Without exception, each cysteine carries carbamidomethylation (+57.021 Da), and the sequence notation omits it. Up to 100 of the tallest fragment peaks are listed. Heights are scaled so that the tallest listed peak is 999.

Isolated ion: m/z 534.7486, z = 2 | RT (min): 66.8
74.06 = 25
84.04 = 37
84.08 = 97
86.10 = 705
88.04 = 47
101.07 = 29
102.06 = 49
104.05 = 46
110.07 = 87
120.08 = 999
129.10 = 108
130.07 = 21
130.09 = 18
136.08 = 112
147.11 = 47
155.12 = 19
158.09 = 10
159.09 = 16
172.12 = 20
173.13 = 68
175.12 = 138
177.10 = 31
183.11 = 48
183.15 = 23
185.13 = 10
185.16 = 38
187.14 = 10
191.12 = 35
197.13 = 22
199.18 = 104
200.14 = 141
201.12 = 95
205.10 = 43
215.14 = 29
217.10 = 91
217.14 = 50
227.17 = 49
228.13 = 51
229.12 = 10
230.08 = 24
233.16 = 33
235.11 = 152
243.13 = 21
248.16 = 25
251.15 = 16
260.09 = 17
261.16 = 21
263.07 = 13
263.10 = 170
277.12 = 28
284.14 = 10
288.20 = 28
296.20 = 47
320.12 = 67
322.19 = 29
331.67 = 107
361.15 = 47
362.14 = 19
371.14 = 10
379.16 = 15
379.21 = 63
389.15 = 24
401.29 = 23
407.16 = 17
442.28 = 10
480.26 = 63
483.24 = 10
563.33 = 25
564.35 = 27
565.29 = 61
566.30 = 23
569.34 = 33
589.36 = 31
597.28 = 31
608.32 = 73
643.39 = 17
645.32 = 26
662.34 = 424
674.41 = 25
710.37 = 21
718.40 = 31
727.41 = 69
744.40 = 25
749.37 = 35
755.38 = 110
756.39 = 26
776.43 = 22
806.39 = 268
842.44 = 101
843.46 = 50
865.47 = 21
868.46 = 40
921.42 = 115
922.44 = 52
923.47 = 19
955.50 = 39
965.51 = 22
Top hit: FDGSPWGFR (99%)
Molecular formula: C51H65N13O13
Monoisotopic mass: 1067.4825 Da
Error: +0.2 ppm
Measured neutral mass: 1067.483 Da
Residues the ladder does not order: none
Annotation: imm(D) 88.04, imm(F) 120.08, y1-NH3 158.09, imm(W) 159.09, y1 175.12, int. GF-CO 177.10, int. GF 205.10, a2 235.11, int. DGS 260.09, b2 263.10, int. PW 284.14, b3 320.12, y2 322.19, y5++ 331.67, a4 379.16, y3 379.21, b4-H2O 389.15, b4 407.16, y4 565.29, y5-NH3 645.32, y5 662.34, y6 749.37, y7 806.39, y8 921.42

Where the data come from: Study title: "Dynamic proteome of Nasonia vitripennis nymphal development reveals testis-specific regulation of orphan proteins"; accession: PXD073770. Organism(s): Nasonia vitripennis. Digestion of the proteins employed trypsin. The measurements were made on Q Exactive HF.